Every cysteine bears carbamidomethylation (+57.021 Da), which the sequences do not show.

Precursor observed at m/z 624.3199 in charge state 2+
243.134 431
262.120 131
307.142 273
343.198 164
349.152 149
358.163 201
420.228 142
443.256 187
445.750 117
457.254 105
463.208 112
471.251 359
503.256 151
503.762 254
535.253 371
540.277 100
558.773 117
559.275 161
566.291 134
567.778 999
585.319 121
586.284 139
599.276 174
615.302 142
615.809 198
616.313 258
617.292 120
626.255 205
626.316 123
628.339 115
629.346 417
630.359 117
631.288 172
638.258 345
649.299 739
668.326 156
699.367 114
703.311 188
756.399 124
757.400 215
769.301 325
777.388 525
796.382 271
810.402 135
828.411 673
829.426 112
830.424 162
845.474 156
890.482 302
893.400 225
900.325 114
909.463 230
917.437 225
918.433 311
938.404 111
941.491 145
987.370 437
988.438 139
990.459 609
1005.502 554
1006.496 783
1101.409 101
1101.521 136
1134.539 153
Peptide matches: {"LEDLKNDICK": "confident"}
Backbone bonds with an ion: 9 of 9
Stretches of unproven order: none
Matched peaks: y_9++ 567.778 | y_5 649.299 | b_7 828.411 | y_8 1005.502 | y_6 777.388 | b_2 243.134 | y_4 535.253 | b_4 471.251 | y_7 890.482 | y_2 307.142 | p-NH3++ 13C 616.313 | b_3 358.163 | p-NH3++ 615.809 | y_5-H2O 631.288 | y_9-H2O++ 13C 559.275 | y_9 1134.539 | y_8++ 503.256 | b_8 941.491 | y_3 420.228 | p-H2O++ 615.302 | b_9 1101.521 | b_7-H2O 810.402 | y_7++ 445.750 | y_9-H2O++ 558.773

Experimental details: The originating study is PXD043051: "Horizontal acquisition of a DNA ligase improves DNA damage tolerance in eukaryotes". The sample was taken from Adineta vaga. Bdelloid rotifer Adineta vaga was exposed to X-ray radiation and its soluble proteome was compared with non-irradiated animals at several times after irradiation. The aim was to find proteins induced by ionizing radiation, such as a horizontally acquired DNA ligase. Sample details: material: whole animal soluble protein extract. Proteins were proteolysed with trypsin. Recorded on timsTOF Pro.